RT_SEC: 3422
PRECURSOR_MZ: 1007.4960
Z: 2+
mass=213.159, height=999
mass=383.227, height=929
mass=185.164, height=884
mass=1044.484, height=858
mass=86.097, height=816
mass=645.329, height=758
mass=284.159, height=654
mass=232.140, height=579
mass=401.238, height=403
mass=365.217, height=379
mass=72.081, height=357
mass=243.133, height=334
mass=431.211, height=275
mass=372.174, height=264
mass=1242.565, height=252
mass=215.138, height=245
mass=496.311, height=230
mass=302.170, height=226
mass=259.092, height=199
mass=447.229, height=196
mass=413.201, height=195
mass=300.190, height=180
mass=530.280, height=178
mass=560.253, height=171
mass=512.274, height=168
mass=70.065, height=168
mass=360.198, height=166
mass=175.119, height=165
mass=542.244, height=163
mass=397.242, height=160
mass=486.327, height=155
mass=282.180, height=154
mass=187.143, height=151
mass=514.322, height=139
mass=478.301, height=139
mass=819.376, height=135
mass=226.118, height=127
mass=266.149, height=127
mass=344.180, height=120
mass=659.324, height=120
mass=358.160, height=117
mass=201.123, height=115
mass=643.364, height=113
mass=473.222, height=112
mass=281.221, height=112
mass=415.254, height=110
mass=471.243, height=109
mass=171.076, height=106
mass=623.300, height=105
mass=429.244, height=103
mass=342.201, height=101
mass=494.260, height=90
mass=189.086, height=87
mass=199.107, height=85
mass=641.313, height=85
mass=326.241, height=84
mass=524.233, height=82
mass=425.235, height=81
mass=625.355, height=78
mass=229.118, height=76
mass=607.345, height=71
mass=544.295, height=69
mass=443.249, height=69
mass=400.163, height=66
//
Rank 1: VISTLEEPTPQC(pam)PTSQGR
P(correct): 99%
Modifications: propionamide on C12; Elemental formula: C84H140N24O31S; Theoretical neutral mass: 2012.9837 Da; Explained intensity: 78%; Taxon: Homo sapiens; Observed mass: 2012.977 Da; Stretches of unproven order: V1-I2, E7-T9, P10-Q11, P13-T14
Annotated peaks:
m/z 175.119: y1
m/z 232.140: y2
m/z 360.198: y3
m/z 447.229: y4
m/z 645.329: y6
m/z 819.376: y7
m/z 1044.484: y9
m/z 213.159: b2
m/z 300.190: b3
m/z 401.238: b4
m/z 514.322: b5
m/z 643.364: b6
m/z 282.180: b3-H2O
m/z 383.227: b4-H2O
m/z 496.311: b5-H2O
m/z 625.355: b6-H2O
m/z 185.164: a2
m/z 486.327: a5
m/z 171.076: internal ST-H2O
m/z 187.143: internal TL-CO
m/z 189.086: internal ST
m/z 199.107: internal PT
m/z 201.123: internal IS
m/z 215.138: internal TL
m/z 226.118: internal PQ
m/z 243.133: internal LE
m/z 259.092: internal EE
m/z 284.159: internal IST-H2O
m/z 302.170: internal IST
m/z 344.180: internal TLE
m/z 372.174: internal LEE
m/z 400.163: internal PQC(pam)
m/z 415.254: internal ISTL
m/z 431.211: internal STLE
m/z 473.222: internal TLEE
m/z 70.065: Imm-P
m/z 72.081: Imm-V
m/z 86.097: Imm-L/I

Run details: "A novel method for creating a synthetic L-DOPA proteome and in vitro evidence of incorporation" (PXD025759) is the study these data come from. Origin (species): Homo sapiens. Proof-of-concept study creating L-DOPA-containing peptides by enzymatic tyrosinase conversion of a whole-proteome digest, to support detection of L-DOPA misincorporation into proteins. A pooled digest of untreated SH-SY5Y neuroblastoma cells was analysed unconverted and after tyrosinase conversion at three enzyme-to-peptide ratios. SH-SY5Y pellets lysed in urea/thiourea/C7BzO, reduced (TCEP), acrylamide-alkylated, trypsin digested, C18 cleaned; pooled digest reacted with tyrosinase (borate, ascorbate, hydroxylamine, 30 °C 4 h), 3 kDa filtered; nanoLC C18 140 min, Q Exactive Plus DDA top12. Experimental condition: strain: SH-SY5Y; material: cell lysate tryptic digest (pooled, untreated cells); treatment: none (unconverted control digest); dose: none. Protein cleavage by trypsin.